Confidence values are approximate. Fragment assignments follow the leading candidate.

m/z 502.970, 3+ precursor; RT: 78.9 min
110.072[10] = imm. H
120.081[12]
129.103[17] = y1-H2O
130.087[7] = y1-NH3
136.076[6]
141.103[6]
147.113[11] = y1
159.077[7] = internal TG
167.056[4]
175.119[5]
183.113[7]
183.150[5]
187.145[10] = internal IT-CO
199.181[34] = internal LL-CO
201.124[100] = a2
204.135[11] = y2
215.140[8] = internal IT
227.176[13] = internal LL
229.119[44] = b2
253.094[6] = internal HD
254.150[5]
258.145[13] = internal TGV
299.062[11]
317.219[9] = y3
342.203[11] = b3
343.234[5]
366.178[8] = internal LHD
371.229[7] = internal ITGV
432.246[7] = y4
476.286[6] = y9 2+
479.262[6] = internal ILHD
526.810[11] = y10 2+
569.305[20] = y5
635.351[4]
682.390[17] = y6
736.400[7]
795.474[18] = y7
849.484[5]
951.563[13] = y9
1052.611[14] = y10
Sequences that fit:
* DLLITGVILHDIGK (confidence 0.99)
Monoisotopic mass: 1505.8817 Da | Bonds covered: 11 of 13 | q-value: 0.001 | Precursor neutral mass: 1505.888 Da | Order not fixed by the main ion series: D1-L2, G6-V7

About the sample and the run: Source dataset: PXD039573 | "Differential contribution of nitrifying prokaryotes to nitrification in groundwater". The study asks how complete ammonia oxidizers (comammox Nitrospira), ammonia-oxidizing bacteria and archaea contribute to nitrification in oligotrophic carbonate-rock groundwater with different ammonium and oxygen levels. Metaproteomics of filtered groundwater biomass from four wells (oxic and oxygen-deficient aquifers) was used to confirm in situ expression of nitrification proteins, alongside qPCR, amplicon, metagenomic and 15N-incubation data. Conditions of this sample: material: groundwater filter biomass (0.2 µm); setting: karstic carbonate rock aquifer groundwater; extract: phenol-chloroform protein extract, in-gel tryptic digest. Digestion protease: trypsin. The instrument in this experiment was Q Exactive HF; ions were fragmented by HCD.